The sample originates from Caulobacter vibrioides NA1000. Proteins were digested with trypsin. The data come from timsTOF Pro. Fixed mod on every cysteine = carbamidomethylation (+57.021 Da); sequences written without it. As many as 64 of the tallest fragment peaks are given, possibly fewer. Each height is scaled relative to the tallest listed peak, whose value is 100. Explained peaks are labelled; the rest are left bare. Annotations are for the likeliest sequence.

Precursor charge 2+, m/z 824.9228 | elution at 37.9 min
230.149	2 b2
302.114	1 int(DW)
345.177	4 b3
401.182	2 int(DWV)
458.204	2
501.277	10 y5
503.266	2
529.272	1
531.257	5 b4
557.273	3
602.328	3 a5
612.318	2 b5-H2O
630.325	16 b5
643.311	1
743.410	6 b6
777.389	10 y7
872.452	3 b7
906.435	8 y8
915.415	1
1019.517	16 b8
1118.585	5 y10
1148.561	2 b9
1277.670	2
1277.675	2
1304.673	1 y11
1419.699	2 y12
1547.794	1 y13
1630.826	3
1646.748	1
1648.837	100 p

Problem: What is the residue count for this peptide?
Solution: Residue count: 14.

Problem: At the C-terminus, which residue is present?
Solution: Arginine [R].

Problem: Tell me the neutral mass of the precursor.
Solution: From (m/z − 1.00728) × 2 we get 1647.831 Da.

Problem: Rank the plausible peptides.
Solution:
1. TKDWVLEFEPASAR [almost certain]

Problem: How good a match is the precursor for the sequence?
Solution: Calculated m/z: 824.9201; error: +3.3 ppm.

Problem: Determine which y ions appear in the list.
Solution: y5, y7, y8, y10, y11, y12 and y13.

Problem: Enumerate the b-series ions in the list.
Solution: b2, b3, b4, b5, b6, b7, b8 and b9.